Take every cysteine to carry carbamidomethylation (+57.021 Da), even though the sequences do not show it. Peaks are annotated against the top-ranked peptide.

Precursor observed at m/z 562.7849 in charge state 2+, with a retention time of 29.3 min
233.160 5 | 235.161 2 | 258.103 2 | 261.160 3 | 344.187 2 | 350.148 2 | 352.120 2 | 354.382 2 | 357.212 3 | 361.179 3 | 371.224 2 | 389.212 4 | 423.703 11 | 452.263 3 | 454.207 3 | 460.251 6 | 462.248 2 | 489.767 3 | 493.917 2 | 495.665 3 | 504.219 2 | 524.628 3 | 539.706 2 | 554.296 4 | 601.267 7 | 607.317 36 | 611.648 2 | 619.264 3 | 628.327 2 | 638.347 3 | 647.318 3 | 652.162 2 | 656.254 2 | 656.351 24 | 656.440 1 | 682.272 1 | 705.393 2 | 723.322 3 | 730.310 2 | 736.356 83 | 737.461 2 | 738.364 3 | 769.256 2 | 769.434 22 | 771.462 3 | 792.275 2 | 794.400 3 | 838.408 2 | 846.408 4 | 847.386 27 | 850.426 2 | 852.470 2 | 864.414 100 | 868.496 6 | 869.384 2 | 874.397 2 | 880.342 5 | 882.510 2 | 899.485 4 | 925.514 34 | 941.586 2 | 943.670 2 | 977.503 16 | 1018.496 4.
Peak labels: 233.160 (a2), 261.160 (b2), 361.179 (y3), 389.212 (b3), 423.703 (y7-18(2+)), 460.251 (y4), 607.317 (y5), 647.318 (b5-18), 736.356 (y6), 846.408 (y7-18), 847.386 (y7-17), 864.414 (y7), 977.503 (y8)
Candidates:
* FLQEFVDAR, probability 99%
Formula: C52H77N13O15
Precursor error: -9.7 ppm
Intensity explained: 60%
Protein match: Arp2/3 complex 34 kDa subunit (PDIGIT_LOCUS4640, A0A9W4XNI5)
Protein positions: 278-286
Organism: Periconia digitata
Neutral mass: 1123.555 Da
Peptide ends: one end was not made by the enzyme
Order not shown by the fragments: D7-R9

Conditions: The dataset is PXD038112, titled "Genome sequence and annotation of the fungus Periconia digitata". The specimen is from Periconia digitata. Conditions of this sample: strain: Y3 (CNCM I-4278); material: mycelium. Peptides were generated by digestion with trypsin. Run on timsTOF Pro.